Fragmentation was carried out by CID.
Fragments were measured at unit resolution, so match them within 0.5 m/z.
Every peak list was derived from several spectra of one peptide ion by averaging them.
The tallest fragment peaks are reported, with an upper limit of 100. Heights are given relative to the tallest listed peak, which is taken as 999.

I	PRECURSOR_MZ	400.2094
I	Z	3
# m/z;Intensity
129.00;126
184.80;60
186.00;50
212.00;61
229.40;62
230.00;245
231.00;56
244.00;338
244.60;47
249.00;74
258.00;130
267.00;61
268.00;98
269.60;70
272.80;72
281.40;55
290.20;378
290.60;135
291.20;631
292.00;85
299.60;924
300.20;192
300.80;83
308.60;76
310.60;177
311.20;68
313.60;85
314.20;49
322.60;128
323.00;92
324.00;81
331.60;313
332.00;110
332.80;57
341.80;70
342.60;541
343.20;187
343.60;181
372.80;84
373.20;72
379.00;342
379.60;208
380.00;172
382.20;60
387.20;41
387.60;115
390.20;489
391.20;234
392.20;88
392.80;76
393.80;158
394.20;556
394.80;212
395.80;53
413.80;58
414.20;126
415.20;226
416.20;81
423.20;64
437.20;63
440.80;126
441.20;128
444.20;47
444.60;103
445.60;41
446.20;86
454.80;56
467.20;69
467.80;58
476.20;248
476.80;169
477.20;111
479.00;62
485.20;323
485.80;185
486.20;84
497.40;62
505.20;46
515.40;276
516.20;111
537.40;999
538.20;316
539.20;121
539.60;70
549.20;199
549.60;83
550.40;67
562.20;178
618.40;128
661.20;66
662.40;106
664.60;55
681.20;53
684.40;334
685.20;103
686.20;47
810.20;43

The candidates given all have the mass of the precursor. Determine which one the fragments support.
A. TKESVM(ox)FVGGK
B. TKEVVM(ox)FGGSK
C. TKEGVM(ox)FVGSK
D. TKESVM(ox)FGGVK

Option C, TKEGVM(ox)FVGSK. b and y ion matches: 5 for A, 6 for B, 16 for C and 6 for D.

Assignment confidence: confident, 99%
Assignments: [(230.00, "b2"), (291.20, "y3"), (331.60, "b6 2+"), (342.60, "y6 2+"), (390.20, "y4"), (394.20, "p-H2O 3+"), (454.80, "b8 2+"), (485.20, "y9 2+"), (515.40, "b5"), (537.40, "y5"), (549.60, "y10 2+"), (662.40, "b6"), (684.40, "y6")]